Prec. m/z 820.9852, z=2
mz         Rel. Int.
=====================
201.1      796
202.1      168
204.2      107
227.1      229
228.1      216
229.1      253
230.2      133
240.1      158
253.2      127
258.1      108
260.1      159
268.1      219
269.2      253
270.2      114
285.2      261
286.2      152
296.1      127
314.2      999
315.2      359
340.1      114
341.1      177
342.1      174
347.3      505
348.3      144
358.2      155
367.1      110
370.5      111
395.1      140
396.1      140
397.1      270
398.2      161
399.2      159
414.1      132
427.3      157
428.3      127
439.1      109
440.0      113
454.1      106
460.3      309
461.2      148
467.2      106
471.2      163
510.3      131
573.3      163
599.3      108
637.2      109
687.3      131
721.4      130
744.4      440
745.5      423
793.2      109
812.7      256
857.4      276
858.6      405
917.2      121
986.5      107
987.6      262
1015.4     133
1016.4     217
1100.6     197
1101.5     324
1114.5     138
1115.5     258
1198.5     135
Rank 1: SLIINNELGNILSIK
Confidence in the match: 0.99
Modified residues: none; Monoisotopic mass: 1639.9509 Da; Matched intensity: 34%; Bond coverage: 12 of 14; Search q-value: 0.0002; From protein: Glucose-6-phosphate 3-dehydrogenase (ntdC, O07564); Protein positions: 131-145; Stretches of unproven order: S1-L2, I14-K15
Assigned peaks: 260.1 (y(2)), 347.3 (y(3)), 460.3 (y(4)), 573.3 (y(5)), 687.3 (y(6)), 744.4 (y(7)), 857.4 (y(8)), 986.5 (y(9)), 1100.6 (y(10)), 201.1 (b(2)), 314.2 (b(3)), 427.3 (b(4)), 296.1 (b(3)-H2O), 637.2 (b(6)-H2O)

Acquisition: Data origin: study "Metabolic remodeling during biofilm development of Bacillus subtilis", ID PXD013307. Taxon: Bacillus subtilis subsp. subtilis NCIB 3610 = ATCC 6051 = DSM 10. Recorded for this sample: strain: NCIB 3610; material: pellicle biofilm cells; time: 28 h. The proteins underwent trypsin digestion. Fragmentation | HCD. Fragment masses are of low resolution, good to about 0.5 m/z.